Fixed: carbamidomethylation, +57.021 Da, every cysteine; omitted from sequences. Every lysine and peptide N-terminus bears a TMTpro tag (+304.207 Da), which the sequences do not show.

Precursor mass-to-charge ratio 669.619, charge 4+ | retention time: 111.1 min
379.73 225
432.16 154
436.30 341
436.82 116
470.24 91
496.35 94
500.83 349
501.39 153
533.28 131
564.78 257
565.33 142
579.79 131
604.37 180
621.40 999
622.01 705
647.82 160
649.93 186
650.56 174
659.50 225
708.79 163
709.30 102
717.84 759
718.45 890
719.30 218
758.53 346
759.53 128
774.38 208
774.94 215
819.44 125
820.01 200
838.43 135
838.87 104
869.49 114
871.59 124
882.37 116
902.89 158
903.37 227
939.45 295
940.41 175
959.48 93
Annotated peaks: 432.16 [y(3)], 533.28 [y(4)], 604.37 [y(5)], 882.37 [y(7)], 939.45 [y(8)], 470.24 [y(8)^2+], 717.84 [y(13)^2+], 774.38 [y(14)^2+], 838.43 [y(15)^2+], 902.89 [y(16)^2+], 959.48 [y(17)^2+], 659.50 [b(4)], 758.53 [b(5)], 871.59 [b(6)], 436.30 [b(6)^2+], 500.83 [b(7)^2+], 621.40 [b(9)^2+], 819.44 [b(13)^2+], 759.53 [b(5) isotope], 940.41 [y(8) isotope]
Call: AVLAVIEQIGPELVGYDATEQR [0.99]
Bonds covered: 12 of 21 | Protein: Enolase (eno, A0ABY3WSE9) | Protein positions: 67-88 | Order not fixed by the main ion series: A1-A4, G10-L13, Y16-D17, E20-R22

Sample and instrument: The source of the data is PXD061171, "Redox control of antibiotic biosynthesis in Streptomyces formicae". Sample source (organism): Streptomyces formicae. The sample: material: whole-cell biomass; medium: SFM agar; time: 5 days growth. enzyme=trypsin. Setup: Orbitrap Eclipse, CID. Expect fragment mass errors of up to 0.5 m/z.